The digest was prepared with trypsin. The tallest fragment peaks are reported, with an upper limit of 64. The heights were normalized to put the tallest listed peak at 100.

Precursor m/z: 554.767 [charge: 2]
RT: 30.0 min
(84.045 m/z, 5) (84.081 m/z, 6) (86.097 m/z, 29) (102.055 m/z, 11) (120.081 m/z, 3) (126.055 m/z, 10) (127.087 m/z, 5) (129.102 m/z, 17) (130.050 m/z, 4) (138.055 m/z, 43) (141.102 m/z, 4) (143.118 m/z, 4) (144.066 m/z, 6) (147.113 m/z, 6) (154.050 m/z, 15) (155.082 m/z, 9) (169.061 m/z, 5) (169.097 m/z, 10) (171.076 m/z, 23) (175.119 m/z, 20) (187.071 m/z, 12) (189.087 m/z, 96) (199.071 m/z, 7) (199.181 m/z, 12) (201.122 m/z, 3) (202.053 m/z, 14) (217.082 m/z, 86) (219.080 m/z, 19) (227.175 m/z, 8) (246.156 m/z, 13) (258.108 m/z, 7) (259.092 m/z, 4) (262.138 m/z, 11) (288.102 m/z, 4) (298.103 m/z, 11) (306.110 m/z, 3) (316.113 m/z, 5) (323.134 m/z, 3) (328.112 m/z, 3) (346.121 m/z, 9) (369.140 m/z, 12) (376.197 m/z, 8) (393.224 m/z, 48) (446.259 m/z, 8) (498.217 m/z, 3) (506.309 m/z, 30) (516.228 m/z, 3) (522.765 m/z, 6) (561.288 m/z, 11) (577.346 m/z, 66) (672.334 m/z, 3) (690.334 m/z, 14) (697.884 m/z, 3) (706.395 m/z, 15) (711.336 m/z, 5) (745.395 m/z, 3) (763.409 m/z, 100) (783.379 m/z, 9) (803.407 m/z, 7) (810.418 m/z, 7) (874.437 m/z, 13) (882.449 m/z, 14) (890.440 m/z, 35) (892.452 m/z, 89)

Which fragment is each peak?
175.119 is y1 | 246.156 is y2 | 393.224 is y3 | 506.309 is y4 | 577.346 is y5 | 706.395 is y6 | 763.409 is y7 | 892.452 is y8 | 217.082 is b2 | 346.121 is b3 | 376.197 is y3-NH3 | 745.395 is y7-H2O | 874.437 is y8-H2O | 199.071 is b2-H2O | 328.112 is b3-H2O | 189.087 is a2 | 169.061 is int EG-H2O | 187.071 is int EG | 258.108 is int GEA | 259.092 is int EE | 298.103 is int EEG-H2O | 316.113 is int EEG | 84.045 is imm E-H2O | 86.097 is imm L/I | 102.055 is imm E | 120.081 is imm F

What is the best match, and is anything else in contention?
{"SEEGEAIFAR": "secure"}

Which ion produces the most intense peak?
The peak at m/z 763.409 is y7: the last 7 residues (GEAIFAR), charge 1+.